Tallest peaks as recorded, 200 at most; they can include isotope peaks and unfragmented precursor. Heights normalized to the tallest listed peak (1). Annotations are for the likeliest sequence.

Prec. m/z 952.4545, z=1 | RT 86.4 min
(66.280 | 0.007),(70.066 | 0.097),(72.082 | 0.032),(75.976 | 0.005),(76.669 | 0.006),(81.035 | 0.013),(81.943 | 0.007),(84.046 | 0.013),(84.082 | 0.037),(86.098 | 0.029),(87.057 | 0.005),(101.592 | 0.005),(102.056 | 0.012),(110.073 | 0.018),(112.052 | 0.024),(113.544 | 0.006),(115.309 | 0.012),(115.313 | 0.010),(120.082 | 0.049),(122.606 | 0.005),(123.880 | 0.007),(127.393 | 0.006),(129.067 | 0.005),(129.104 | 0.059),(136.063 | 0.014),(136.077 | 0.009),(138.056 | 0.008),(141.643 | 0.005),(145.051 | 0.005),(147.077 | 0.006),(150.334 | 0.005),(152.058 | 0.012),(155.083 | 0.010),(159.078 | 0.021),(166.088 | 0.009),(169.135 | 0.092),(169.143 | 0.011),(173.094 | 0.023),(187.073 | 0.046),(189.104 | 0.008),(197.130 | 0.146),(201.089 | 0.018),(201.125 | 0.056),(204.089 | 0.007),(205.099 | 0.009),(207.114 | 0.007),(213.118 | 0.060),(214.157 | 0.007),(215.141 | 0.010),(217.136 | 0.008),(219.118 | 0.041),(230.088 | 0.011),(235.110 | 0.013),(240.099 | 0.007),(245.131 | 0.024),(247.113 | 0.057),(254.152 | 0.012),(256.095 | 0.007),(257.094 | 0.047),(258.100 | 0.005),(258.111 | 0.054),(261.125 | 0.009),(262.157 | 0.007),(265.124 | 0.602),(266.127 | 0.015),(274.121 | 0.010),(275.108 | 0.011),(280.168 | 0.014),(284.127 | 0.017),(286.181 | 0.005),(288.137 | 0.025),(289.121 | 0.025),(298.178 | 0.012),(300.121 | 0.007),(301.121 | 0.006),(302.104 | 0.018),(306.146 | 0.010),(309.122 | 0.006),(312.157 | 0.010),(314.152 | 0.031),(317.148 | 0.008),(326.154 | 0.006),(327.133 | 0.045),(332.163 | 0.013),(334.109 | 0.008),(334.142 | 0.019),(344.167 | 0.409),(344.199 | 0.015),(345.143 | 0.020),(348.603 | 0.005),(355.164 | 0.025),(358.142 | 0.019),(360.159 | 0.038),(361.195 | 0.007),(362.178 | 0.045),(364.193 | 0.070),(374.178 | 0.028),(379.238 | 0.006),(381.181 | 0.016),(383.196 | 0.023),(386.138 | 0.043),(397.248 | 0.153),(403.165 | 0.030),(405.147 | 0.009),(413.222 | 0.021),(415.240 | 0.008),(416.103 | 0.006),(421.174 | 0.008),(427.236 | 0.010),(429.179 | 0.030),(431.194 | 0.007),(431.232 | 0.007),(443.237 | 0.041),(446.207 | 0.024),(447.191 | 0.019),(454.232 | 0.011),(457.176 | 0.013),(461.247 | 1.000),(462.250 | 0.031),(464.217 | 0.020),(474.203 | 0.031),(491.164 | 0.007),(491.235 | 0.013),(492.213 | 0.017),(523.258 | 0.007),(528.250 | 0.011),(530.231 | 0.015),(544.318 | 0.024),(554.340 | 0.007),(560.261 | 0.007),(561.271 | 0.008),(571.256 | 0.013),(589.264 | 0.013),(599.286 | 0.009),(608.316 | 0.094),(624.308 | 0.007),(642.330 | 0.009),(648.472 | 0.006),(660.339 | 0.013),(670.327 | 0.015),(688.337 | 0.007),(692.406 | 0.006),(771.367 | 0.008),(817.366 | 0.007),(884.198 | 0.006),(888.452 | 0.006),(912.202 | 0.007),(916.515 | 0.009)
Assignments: 265.124 y2 +M(+15.99)V, 364.193 y3 +V, 461.247 y4 +P, 608.316 y5 +F, 187.073 b2 +GE, 258.111 b3 +A, 345.143 b4 +S, 492.213 b5 +F, 589.264 b6 +P, 688.337 b7 +V, 201.125 y2-CH4SO, 247.113 y2-H2O, 397.248 y4-CH4SO, 443.237 y4-H2O, 544.318 y5-CH4SO, 327.133 b4-H2O, 474.203 b5-H2O, 571.256 b6-H2O, 670.327 b7-H2O, 771.367 b8-CH4SO, 817.366 b8-H2O, 159.078 a2, 317.148 a4, 464.217 a5, 561.271 a6, 660.339 a7, 888.452 precursor-CH4SO, 169.135 int(PV-CO), 173.094 int(EA-CO), 197.130 int(PV), 201.089 int(EA), 207.114 int(SF-CO), 217.136 int(FP-CO), 235.110 int(SF), 245.131 int(FP), 288.137 int(ASF-H2O), 306.146 int(ASF), 314.152 int(SFP-H2O), 332.163 int(SFP), 344.167 int(PVM(+15.99)), 344.199 int(FPV), 431.232 int(SFPV), 491.235 int(FPVM(+15.99)), 70.066 immonium P, 72.082 immonium V, 84.046 immonium E-H2O, 102.056 immonium E, 120.082 immonium F, 266.127 y2 isotope, 462.250 y4 isotope
Interpretation: GEASFPVM(+15.99)V, confident, 99%
Modifications: oxidation on M8
Chemical formula: C42H65N9O14S
Calculated monoisotopic mass: 951.4372 Da
Error: +10.6 ppm
Matched intensity: 73%
Cleavages seen: 6 of 8
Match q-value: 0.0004
Source protein: TRPM8 channel-associated factor 1 (TCAF1, Q9Y4C2)
Location: 33-41
Organism: Homo sapiens

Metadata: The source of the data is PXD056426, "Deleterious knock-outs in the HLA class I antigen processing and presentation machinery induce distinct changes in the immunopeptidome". Species: Homo sapiens. Sample details: strain: HAP1; material: cultured cells; extract: HLA class I immunopeptides (W6/32 immunoprecipitation). The peptides were not produced by a protease digestion step. Note that the data were acquired on Q Exactive HF with HCD fragmentation.